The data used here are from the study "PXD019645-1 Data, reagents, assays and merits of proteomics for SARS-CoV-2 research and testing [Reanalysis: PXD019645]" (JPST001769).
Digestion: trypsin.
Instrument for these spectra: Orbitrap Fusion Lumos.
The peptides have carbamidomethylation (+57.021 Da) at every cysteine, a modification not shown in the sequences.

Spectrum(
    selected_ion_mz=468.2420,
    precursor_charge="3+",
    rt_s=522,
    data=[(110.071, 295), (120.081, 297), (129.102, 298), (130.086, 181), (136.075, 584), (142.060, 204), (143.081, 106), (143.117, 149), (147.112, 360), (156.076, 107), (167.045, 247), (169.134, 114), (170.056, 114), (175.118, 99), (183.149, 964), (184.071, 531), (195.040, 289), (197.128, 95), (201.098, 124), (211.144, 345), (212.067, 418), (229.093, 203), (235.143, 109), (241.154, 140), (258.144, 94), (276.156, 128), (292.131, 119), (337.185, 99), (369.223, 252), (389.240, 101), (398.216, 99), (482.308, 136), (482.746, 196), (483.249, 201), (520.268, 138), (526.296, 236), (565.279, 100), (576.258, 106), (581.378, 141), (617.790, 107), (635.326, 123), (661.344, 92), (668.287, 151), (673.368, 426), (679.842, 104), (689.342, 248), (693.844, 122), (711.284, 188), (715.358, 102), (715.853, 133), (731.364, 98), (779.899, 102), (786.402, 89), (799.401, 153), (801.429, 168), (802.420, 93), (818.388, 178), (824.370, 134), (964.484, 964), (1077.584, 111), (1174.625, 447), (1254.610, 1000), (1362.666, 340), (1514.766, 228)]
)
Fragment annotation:
147.11,y(1) +K
276.16,y(2) +E
389.24,y(3) +I
526.30,y(4) +H
673.37,y(5) +F
337.19,y(5) 2+
801.43,y(6) +Q
964.48,y(7) +Y
482.75,y(7) 2+
1077.58,y(8) +I
1174.63,y(9) +P
229.09,b(2) +NN
129.10,y(1)-H2O
130.09,y(1)-NH3
258.14,y(2)-H2O
212.07,b(2)-NH3
201.10,a(2)
398.22,internal FHI
576.26,internal YQFH
110.07,immonium H
120.08,immonium F
136.08,immonium Y
483.25,y(7) 2+ isotope
Rank 1: NNPIYQFHIEK
Match probability: 99%
Alternatives: -
Calculated mass: 1401.7041 Da | Share of listed intensity explained: 43% | Cleavages seen: 9 of 10 | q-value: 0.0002 | Neutral mass: 1401.704 Da | Order not shown by the fragments: none